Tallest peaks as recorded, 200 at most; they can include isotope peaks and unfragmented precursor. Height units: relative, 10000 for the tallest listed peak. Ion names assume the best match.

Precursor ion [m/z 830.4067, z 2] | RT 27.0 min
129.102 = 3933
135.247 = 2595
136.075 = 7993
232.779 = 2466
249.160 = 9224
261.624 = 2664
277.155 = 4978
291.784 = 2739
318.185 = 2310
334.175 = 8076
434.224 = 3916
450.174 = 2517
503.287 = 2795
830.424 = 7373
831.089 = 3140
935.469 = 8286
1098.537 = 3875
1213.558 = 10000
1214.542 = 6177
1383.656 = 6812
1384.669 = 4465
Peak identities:
  434.224 y4
  935.469 y9
  1098.537 y10 +Y
  1213.558 y11 +D
  1383.656 y13 +GI
  277.155 b2 +LY
  334.175 b3 +G
  129.102 y1-H2O
  249.160 a2
  136.075 Imm-Y
  1384.669 y13 13C
Candidates:
1. LYGIDYSEVSVEASK: 0.90
Elemental formula: C74H114N16O27
Mass error: -3.1 ppm
Bonds covered: 6 of 14
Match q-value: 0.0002
Source protein: UPF0291 protein CPZ25_005440 (CPZ25_005440, A0A4P9C5Z3)
Protein positions: 160-174
Neutral mass: 1658.799 Da
Residues whose order the peaks leave open: L1-Y2, S7-V11, E12-K15

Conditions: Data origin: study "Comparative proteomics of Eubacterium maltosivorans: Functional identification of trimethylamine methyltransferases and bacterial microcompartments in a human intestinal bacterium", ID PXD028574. The sample material stems from Eubacterium maltosivorans. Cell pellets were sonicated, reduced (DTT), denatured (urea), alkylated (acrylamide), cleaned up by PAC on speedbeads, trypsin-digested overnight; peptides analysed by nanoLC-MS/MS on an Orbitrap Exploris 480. The protease used was trypsin. Note that the data were acquired on Orbitrap Exploris 480 with HCD fragmentation.